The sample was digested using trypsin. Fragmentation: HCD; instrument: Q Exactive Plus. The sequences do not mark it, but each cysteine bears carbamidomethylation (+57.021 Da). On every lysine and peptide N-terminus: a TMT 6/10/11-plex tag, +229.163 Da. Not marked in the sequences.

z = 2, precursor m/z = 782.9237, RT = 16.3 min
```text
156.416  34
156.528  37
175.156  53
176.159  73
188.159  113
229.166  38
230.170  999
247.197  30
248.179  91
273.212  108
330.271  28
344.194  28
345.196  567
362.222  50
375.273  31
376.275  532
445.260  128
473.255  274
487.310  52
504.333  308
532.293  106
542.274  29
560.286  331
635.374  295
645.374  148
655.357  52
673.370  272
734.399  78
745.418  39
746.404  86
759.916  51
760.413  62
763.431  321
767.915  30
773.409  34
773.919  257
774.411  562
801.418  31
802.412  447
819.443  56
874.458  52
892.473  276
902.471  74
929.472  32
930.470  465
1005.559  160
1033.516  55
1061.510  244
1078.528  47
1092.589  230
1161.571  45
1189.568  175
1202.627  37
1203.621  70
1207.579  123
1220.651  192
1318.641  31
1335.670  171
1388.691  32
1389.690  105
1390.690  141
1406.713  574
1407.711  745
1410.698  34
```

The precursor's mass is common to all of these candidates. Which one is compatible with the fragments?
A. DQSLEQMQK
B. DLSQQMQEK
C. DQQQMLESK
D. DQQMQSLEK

Answer: A, DQSLEQMQK. Matches among the b and y ions: 16 for A, 7 for B, 6 for C and 6 for D.

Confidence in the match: 99%
Marked peaks: 230.170 cleaved tag; 345.196 b(1); 376.275 y(1); 445.260 a(2); 473.255 b(2); 487.310 y(2)-NH3; 504.333 y(2); 532.293 a(3); 542.274 b(3)-H2O; 560.286 b(3); 635.374 y(3); 645.374 a(4); 655.357 b(4)-H2O; 673.370 b(4); 745.418 y(4)-H2O; 746.404 y(4)-NH3; 763.431 y(4); 773.919 p-H2O^2; 774.411 p-NH3^2; 802.412 b(5); 874.458 y(5)-H2O; 892.473 y(5); 902.471 a(6); 930.470 b(6); 1005.559 y(6); 1033.516 a(7); 1061.510 b(7); 1092.589 y(7); 1161.571 a(8); 1189.568 b(8); 1202.627 y(8)-H2O; 1203.621 y(8)-NH3; 1220.651 y(8)